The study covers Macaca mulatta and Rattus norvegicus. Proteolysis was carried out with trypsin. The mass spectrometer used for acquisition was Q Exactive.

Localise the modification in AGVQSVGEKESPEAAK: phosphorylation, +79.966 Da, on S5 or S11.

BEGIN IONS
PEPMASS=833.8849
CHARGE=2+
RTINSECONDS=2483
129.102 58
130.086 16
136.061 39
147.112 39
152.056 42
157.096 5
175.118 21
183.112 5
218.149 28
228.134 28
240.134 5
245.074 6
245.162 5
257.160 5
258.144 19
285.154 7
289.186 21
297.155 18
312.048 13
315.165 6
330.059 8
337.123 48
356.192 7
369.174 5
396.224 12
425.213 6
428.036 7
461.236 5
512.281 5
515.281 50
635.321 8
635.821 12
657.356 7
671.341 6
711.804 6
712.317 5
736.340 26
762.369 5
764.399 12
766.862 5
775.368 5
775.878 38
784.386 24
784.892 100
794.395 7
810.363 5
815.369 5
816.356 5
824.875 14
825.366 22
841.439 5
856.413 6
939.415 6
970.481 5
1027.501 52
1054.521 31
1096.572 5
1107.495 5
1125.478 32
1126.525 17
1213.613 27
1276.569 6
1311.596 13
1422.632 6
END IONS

The residue carrying it is S11: AGVQSVGEKES(ph)PEAAK. A modification at S11 accounts for y8 at 939.415 and y10 at 1125.478, whereas one at S5 does not.

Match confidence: almost certain
Ion assignments:
m/z 129.102: y1-H2O
m/z 130.086: y1-NH3
m/z 147.112: y1
m/z 157.096: int(GV)
m/z 218.149: y2
m/z 228.134: b3
m/z 240.134: int(EK-H2O)
m/z 258.144: int(EK)
m/z 285.154: int(GVQ)
m/z 289.186: y3
m/z 297.155: int(VQS-H2O)
m/z 315.165: int(VQS)
m/z 356.192: b4
m/z 369.174: int(PEAA)
m/z 425.213: b5-H2O
m/z 515.281: y5
m/z 711.804: y13-NH3²⁺
m/z 784.892: prec-H3PO4²⁺
m/z 824.875: prec-H2O²⁺
m/z 825.366: prec-NH3²⁺
m/z 841.439: y8-H3PO4
m/z 939.415: y8
m/z 970.481: y9-H3PO4
m/z 1027.501: y10-H3PO4
m/z 1054.521: b11-H3PO4
m/z 1125.478: y10
m/z 1213.613: y12-H3PO4